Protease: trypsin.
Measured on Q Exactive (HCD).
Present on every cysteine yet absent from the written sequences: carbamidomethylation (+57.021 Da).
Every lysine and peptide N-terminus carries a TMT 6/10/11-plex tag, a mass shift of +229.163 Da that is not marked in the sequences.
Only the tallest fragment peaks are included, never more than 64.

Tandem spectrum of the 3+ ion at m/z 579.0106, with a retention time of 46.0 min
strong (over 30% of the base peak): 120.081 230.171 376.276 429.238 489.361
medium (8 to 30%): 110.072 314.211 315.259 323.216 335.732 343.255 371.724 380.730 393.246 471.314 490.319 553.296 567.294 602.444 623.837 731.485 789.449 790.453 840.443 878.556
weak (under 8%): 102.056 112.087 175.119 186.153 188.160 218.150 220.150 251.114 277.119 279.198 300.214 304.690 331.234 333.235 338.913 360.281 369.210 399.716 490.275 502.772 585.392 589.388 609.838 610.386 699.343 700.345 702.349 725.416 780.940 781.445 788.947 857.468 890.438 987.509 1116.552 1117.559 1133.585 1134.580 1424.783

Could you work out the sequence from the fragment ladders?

The uncharged mass of the precursor at m/z 579.0106 (3+) is 1734.010 Da.

The y series goes from the C-terminus, and its starting value is water plus a proton (19.018):
y1 376.276: +357.258 = K(+229.16)
y2 489.361: +113.085 = L/I
y3 602.444: +113.083 = L/I
y4 731.485: +129.041 = E
y5 878.556: +147.071 = F
Remainder from the last y ion to MH+: 856.46 = residues left unassigned

b series, N-terminal residue first, counted from a proton (1.007):
b1 343.255: +342.248 = L/I with the terminal +229.16
b2 471.314: +128.059 = Q
b ion 857.468: +386.154 = residues left unassigned
b ion 1133.585: +276.117 = possibly E + F
The whole peptide (MH+ - H2O) lies 583.42 above the last b ion, matching residues left unassigned

Together the steps give LQ{386.154}FELLK, with each open stretch written as its mass. Leu and Ile weigh the same, so both are written L.

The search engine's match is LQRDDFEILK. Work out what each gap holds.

- RDD: calculated 386.155, observed 386.154
Calculated mass 1734.008 Da; observed 1734.010 Da.

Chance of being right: 99%
Ion assignments: 376.28: y1+, 489.36: y2+, 602.44: y3+, 731.49: y4+, 878.56: y5+, 343.26: b1+, 471.31: b2+, 314.21: b3++, 371.72: b4++, 857.47: b5+, 429.24: b5++, 502.77: b6++, 1133.59: b7+, 567.29: b7++, 623.84: b8++, 610.39: b3-NH3+, 725.42: b4-NH3+, 840.44: b5-NH3+, 987.51: b6-NH3+, 1116.55: b7-NH3+, 315.26: a1+, 277.12: int FE, 102.06: imm(E), 112.09: imm(R-NH3), 120.08: imm(F), 230.17: whole tag, 1117.56: b7-NH3+ M+1, 1134.58: b7+ M+1